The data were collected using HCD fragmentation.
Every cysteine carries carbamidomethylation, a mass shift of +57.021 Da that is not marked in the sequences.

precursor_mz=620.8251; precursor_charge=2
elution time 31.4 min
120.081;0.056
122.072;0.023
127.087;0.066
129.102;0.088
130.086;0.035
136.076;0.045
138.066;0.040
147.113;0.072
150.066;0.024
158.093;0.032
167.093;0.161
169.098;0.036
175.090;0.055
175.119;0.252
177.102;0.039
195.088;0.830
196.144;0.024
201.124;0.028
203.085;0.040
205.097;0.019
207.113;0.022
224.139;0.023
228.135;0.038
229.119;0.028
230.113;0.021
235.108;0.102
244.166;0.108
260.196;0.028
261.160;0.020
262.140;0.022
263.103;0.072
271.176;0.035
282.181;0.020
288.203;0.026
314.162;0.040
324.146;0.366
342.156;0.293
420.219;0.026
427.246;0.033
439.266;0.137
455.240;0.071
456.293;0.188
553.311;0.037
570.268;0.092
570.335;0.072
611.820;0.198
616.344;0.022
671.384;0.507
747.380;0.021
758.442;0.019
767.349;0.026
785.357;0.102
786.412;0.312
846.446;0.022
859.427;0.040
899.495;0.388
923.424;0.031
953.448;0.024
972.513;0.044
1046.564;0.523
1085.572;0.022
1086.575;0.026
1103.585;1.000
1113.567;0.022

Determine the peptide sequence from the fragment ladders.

The neutral mass calculated from the precursor m/z 620.8251 and charge 2+ is 1239.636 Da.

y ions in order from the C-terminus, measured from water plus a proton (19.018):
y1 175.119: +156.101 = R
y2 288.203: +113.084 = L/I
y4 456.293: +168.090 = a gap, perhaps A + P
y5 570.335: +114.042 = N
y6 671.384: +101.049 = T
y7 786.412: +115.028 = D
y8 899.495: +113.083 = L/I
y9 1046.564: +147.069 = F
y10 1103.585: +57.021 = G
Gap between the last y ion and the whole peptide (MH+): 137.06 = H

b fragments, read from the N-terminus, starting with one proton (1.007):
b2 195.088: +194.081 = a gap, perhaps G + H
b3 342.156: +147.068 = F
b4 455.240: +113.084 = L/I
b5 570.268: +115.028 = D
b7 785.357: +215.089 = a gap, perhaps N + T, or Q + S
b9 953.448: +168.091 = a gap, perhaps A + P
Last b -> MH+ - H2O (whole peptide): 269.18 = a gap, perhaps L/I + R

Reading, N- to C-terminus: HGFLDTN<gap 168.091>LR (unresolved stretches are given as masses). L = Leu or Ile.

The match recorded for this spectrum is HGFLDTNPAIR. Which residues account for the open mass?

- PA: calculated 168.090, observed 168.091
Peptide mass: 1239.636 Da (calculated).

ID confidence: near certain
Explained peaks:
- 120.081: imm. F
- 158.093: y1-NH3
- 167.093: a2
- 169.098: internal PA
- 175.119: y1
- 177.102: internal GF-CO
- 195.088: b2
- 201.124: internal LD-CO
- 205.097: internal GF
- 229.119: internal LD
- 261.160: internal FL
- 271.176: y2-NH3
- 282.181: internal PAI
- 288.203: y2
- 314.162: a3
- 324.146: b3-H2O
- 342.156: b3
- 427.246: a4
- 439.266: y4-NH3
- 455.240: b4
- 456.293: y4
- 553.311: y5-NH3
- 570.268: b5
- 570.335: y5
- 611.820: precursor-H2O(2+)
- 671.384: y6
- 767.349: b7-H2O
- 785.357: b7
- 786.412: y7
- 899.495: y8
- 953.448: b9
- 1046.564: y9
- 1085.572: y10-H2O
- 1086.575: y10-H2O iso1
- 1103.585: y10